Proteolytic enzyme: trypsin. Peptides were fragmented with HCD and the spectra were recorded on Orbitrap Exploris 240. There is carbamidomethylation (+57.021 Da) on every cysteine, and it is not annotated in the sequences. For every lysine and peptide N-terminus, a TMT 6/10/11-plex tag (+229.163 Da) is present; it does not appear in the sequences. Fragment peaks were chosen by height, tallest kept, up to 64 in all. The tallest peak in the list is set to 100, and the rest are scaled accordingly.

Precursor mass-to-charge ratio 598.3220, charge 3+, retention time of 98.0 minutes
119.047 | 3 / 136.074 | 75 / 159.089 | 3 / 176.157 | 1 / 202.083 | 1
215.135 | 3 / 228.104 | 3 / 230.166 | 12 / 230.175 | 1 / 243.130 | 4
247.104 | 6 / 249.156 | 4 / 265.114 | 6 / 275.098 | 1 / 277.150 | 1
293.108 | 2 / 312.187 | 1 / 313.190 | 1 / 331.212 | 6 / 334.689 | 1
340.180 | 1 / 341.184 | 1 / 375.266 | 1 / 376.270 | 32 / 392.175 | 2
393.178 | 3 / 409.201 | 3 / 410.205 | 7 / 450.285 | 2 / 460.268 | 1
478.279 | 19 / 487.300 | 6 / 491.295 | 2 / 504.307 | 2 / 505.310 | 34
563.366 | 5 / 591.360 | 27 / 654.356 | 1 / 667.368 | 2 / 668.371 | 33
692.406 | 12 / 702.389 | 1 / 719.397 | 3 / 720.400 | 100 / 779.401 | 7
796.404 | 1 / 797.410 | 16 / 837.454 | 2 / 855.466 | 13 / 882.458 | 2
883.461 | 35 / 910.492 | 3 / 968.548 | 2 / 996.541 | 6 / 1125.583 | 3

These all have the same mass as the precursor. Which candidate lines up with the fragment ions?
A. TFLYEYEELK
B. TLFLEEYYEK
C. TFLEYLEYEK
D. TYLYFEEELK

Answer C: TFLEYLEYEK.

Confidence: confident
Peak annotations: 376.270 y1, 505.310 y2, 668.371 y3, 334.689 y3^2, 797.410 y4, 910.492 y5, 331.212 b1, 478.279 b2, 591.360 b3, 720.400 b4, 883.461 b5, 996.541 b6, 1125.583 b7, 487.300 y2-18, 779.401 y4-18, 460.268 b2-18, 702.389 b4-18, 450.285 a2, 563.366 a3, 692.406 a4, 855.466 a5, 968.548 a6, 215.135 int. LE-28, 243.130 int. LE, 249.156 int. YL-28, 265.114 int. EY-28, 275.098 int. EY-18, 277.150 int. YL, 293.108 int. EY, 136.074 imm Y, 230.166 tag ion